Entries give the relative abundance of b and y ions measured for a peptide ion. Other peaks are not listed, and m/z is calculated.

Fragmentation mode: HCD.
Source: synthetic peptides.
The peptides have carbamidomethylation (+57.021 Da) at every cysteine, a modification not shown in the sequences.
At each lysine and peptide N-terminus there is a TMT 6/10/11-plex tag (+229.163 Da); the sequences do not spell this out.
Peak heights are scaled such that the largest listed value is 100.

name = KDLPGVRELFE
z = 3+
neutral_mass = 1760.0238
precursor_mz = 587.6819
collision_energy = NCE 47
peak_mz  relative abundance  annotation
148.060  7.0  y1
294.218  7.0  b1²⁺
295.129  8.0  y2
351.731  100.0  b2²⁺
408.273  13.0  b3²⁺
456.800  3.0  b4²⁺
485.310  24.0  b5²⁺
534.845  5.0  b6²⁺
587.428  3.0  b1
693.357  1.0  y5
702.455  6.0  b2
815.539  2.0  b3
849.446  2.0  y7
946.499  7.0  y8
1059.583  8.0  y9

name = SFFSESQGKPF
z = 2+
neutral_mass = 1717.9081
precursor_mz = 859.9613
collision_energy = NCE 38
peak_mz  relative abundance  annotation
263.139  24.0  y2
317.202  58.0  b1
464.271  43.0  b2
611.339  35.0  b3
620.397  9.0  y3
677.418  21.0  y4
698.371  18.0  b4
728.895  100.0  b9²⁺
805.477  7.0  y5
827.414  32.0  b5
892.509  15.0  y6
914.446  15.0  b6
1021.552  6.0  y7
1042.504  16.0  b7
1099.526  17.0  b8
1108.584  11.0  y8
1255.652  10.0  y9

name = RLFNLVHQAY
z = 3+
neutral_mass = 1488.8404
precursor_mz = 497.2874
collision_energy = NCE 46
peak_mz  relative abundance  annotation
182.081  21.0  y1
193.639  6.0  b1²⁺
250.181  1.0  b2²⁺
253.118  4.0  y2
323.716  4.0  b3²⁺
380.737  100.0  b4²⁺
386.271  7.0  b1
437.279  62.0  b5²⁺
486.813  23.0  b6²⁺
499.355  2.0  b2
555.343  2.0  b7²⁺
646.424  6.0  b3
760.467  66.0  b4
873.551  46.0  b5
972.619  16.0  b6

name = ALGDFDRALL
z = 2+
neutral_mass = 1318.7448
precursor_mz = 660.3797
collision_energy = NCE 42
peak_mz  relative abundance  annotation
132.102  7.0  y1
245.186  12.0  y2
301.207  83.0  b1
414.291  34.0  b2
471.313  18.0  b3
472.324  68.0  y4
502.772  33.0  b7²⁺
538.290  6.0  b8²⁺
586.340  100.0  b4
587.351  32.0  y5
594.832  3.0  b9²⁺
733.408  17.0  b5
734.420  47.0  y6
848.435  31.0  b6
849.446  16.0  y7
906.468  11.0  y8
1004.536  2.0  b7
1019.552  9.0  y9

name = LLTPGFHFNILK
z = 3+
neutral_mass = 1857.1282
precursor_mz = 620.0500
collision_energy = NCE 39
peak_mz  relative abundance  annotation
343.254  27.0  b1
376.276  79.0  y1
456.338  31.0  b2
489.360  100.0  y2
498.297  73.0  b7²⁺
500.811  13.0  y6²⁺
557.386  69.0  b3
571.832  16.0  b8²⁺
602.444  31.0  y3
628.853  30.0  b9²⁺
651.382  8.0  y9²⁺
685.395  5.0  b10²⁺
701.906  2.0  y10²⁺
711.460  54.0  b5
716.487  57.0  y4
858.529  86.0  b6
863.555  41.0  y5
995.588  3.0  b7
1000.614  3.0  y6
1301.757  2.0  y9

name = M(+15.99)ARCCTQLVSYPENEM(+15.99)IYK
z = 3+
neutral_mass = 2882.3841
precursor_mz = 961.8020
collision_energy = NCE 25
peak_mz  relative abundance  annotation
376.276  20.0  y1
539.339  30.0  y2
633.801  20.0  b8²⁺
634.823  100.0  y8²⁺
652.423  10.0  y3
683.336  70.0  b9²⁺
716.355  20.0  y9²⁺
726.852  60.0  b10²⁺
759.871  10.0  y10²⁺
808.383  100.0  b11²⁺
921.431  20.0  b13²⁺
928.501  10.0  y5
1042.544  10.0  y6
1042.974  20.0  b15²⁺
1116.491  10.0  b16²⁺
1173.033  10.0  b17²⁺
1268.639  90.0  y8
1365.664  10.0  b9
1518.735  20.0  y10
1615.759  20.0  b11

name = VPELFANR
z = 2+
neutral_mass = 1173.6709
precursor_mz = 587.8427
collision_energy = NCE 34
peak_mz  relative abundance  annotation
175.119  21.0  y1
289.162  2.0  y2
329.239  100.0  b1
360.199  3.0  y3
423.727  3.0  y7²⁺
507.267  3.0  y4
555.334  14.0  b3
620.352  16.0  y5
668.418  15.0  b4
749.394  2.0  y6
815.486  7.0  b5
846.447  70.0  y7
886.524  4.0  b6
1000.567  4.0  b7

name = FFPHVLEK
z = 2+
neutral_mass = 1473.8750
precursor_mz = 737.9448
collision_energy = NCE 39
peak_mz  relative abundance  annotation
376.276  45.0  y1
377.239  100.0  b1
379.713  3.0  b4²⁺
427.768  12.0  y5²⁺
476.295  5.0  y6²⁺
505.318  30.0  y2
524.307  67.0  b2
550.311  2.0  b7²⁺
618.402  61.0  y3
621.360  4.0  b3
717.471  37.0  y4
758.419  26.0  b4
854.530  16.0  y5
857.487  15.0  b5
951.582  42.0  y6
970.571  6.0  b6
1098.651  6.0  y7
1099.614  3.0  b7